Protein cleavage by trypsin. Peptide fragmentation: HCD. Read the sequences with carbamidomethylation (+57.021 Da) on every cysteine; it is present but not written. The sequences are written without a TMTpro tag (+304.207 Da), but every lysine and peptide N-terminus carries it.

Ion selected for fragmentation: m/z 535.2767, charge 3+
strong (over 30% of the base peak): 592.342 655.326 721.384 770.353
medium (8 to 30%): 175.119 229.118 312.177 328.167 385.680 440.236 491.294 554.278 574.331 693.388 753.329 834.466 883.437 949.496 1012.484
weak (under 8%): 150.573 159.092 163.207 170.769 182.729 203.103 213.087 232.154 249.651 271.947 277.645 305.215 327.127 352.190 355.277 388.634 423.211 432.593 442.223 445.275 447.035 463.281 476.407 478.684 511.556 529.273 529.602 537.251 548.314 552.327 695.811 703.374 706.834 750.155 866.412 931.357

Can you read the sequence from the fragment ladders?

From precursor m/z 535.2767 and charge 3+, the neutral mass comes to 1602.808 Da.

Take water plus a proton (19.018) as the start and read the y series from the C-terminus:
y1 175.119: +156.101 = R
y2 312.177: +137.058 = H
y3 440.236: +128.059 = Q
y4 554.278: +114.042 = N
y5 655.326: +101.048 = T
y6 770.353: +115.027 = D
y7 883.437: +113.084 = L/I
y8 1012.484: +129.047 = E
What is left from the last y ion to MH+: 591.33 = a gap that could be M + R, or T + W, after taking off the terminal +304.21

b series (read from the N-terminus; start 1.007, a proton):
b1 491.294: +490.287 = W with the terminal +304.21
b2 592.342: +101.048 = T
b3 721.384: +129.042 = E
b4 834.466: +113.082 = L/I
b5 949.496: +115.030 = D

The matched sequence, WTELDTNQHR, has a theoretical mass of 1602.808 Da. The mass differences alone cannot distinguish L from I.

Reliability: 99%
Fragment ions: 159.092 = W immonium | 175.119 = y1 | 229.118 = internal LD | 277.645 = y4^2 | 305.215 = cleaved tag | 312.177 = y2 | 328.167 = y5^2 | 385.680 = y6^2 | 423.211 = y3-NH3 | 440.236 = y3 | 442.223 = y7^2 | 491.294 = b1 | 529.273 = precursor-H2O^3 | 529.602 = precursor-NH3^3 | 537.251 = y4-NH3 | 554.278 = y4 | 574.331 = b2-H2O | 592.342 = b2 | 655.326 = y5 | 693.388 = a3 | 703.374 = b3-H2O | 721.384 = b3 | 753.329 = y6-NH3 | 770.353 = y6 | 834.466 = b4 | 866.412 = y7-NH3 | 883.437 = y7 | 949.496 = b5 | 1012.484 = y8